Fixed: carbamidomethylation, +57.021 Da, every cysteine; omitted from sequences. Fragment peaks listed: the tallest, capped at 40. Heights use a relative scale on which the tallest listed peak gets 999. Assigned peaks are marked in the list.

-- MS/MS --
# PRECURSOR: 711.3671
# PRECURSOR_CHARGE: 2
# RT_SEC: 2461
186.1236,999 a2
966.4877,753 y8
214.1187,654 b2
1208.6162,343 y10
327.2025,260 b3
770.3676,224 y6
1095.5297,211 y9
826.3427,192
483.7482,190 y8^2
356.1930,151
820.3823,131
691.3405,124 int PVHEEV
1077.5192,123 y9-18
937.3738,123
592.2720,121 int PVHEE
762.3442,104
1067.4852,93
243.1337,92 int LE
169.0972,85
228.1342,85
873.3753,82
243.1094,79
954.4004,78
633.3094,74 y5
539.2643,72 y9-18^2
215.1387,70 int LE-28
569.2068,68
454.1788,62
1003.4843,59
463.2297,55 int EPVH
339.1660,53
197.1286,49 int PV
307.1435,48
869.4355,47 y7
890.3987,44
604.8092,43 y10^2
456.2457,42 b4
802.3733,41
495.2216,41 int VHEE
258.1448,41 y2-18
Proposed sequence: NVLEPVHEEVEK
Assignment confidence: very high
Mods: none | Chemical formula: C62H100N16O22 | Calculated mass: 1420.7198 Da | Precursor mass error: -0.1 ppm | Bond coverage: 6 of 11 | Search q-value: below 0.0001 | Organism: Entamoeba histolytica | Neutral mass: 1420.720 Da
Apparently also in the isolation window: LNQLQGSIDM(ox)CK/2 at m/z 711.84, with 228.1342 = b2 | 307.1435 = y2 | 356.1930 = b3 | 454.1788 = y3 | 569.2068 = y4 | 826.3427 = y7 | 954.4004 = y8 | 1067.4852 = y9

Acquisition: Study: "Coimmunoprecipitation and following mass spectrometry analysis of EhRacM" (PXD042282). Taxon: Entamoeba histolytica HM-1:IMSS. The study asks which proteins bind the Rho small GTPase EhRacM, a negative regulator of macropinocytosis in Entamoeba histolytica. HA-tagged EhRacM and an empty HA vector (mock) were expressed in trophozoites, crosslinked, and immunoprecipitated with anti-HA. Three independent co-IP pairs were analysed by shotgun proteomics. Conditions of this sample: strain: HM-1:IMSS; material: trophozoites; genotype: empty vector (pEhEx-HA mock); treatment: DSP crosslinking; medium: BIS medium; extract: anti-HA co-immunoprecipitation eluate. Proteins were proteolysed with trypsin. The instrument in this experiment was Orbitrap Fusion Lumos.